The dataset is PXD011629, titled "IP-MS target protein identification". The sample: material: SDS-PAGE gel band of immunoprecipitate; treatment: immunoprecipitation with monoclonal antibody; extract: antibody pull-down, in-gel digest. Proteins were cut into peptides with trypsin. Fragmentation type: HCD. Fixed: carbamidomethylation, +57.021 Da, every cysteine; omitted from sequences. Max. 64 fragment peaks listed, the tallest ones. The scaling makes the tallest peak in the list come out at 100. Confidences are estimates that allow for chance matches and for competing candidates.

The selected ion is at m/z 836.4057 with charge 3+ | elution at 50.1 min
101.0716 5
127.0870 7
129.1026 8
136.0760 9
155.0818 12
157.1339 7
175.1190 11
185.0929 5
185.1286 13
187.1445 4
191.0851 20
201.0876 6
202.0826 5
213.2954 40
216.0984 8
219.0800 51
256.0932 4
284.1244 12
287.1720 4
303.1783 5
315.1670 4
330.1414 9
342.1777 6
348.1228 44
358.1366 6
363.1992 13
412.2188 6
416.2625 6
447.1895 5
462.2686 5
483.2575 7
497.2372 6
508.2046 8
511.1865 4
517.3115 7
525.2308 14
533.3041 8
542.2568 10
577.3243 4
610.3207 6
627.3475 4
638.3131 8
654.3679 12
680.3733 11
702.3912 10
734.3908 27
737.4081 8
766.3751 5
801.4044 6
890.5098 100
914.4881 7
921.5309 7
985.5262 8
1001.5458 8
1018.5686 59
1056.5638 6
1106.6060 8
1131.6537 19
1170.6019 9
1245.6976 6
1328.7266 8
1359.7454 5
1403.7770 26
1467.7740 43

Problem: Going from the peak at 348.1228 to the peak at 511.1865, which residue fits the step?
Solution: The step is 163.0637; tyrosine (Y) has residue mass 163.0633 and matches it.

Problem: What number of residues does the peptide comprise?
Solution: 23 residues in total.

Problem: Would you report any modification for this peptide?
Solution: Yes, the peptide is modified: oxidation on M1 and oxidation on M18.

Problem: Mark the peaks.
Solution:
m/z 175.1190: y1
m/z 303.1783: y2
m/z 416.2625: y3
m/z 517.3115: y4
m/z 654.3679: y5
m/z 801.4044: y6
m/z 914.4881: y7
m/z 985.5262: y8
m/z 1056.5638: y9
m/z 1170.6019: y10
m/z 1467.7740: y13
m/z 734.3908: y13++
m/z 219.0800: b2
m/z 348.1228: b3
m/z 511.1865: b4
m/z 737.4081: y6-CH4SO
m/z 921.5309: y8-CH4SO
m/z 1106.6060: y10-CH4SO
m/z 1403.7770: y13-CH4SO
m/z 702.3912: y13-CH4SO++
m/z 155.0818: b2-CH4SO
m/z 284.1244: b3-CH4SO
m/z 447.1895: b4-CH4SO
m/z 191.0851: a2
m/z 216.0984: int(SAG)
m/z 315.1670: int(SLN)
m/z 330.1414: int(NSAG)
m/z 412.2188: int(PSLN)
m/z 483.2575: int(PSLNA)
m/z 508.2046: int(EYTN)
m/z 101.0716: imm. Q
m/z 136.0760: imm. Y

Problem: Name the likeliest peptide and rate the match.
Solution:
#1 M[Oxidation]AEYTNSAGVPSLNAALM[Oxidation]HTLQR (very strong, 99%)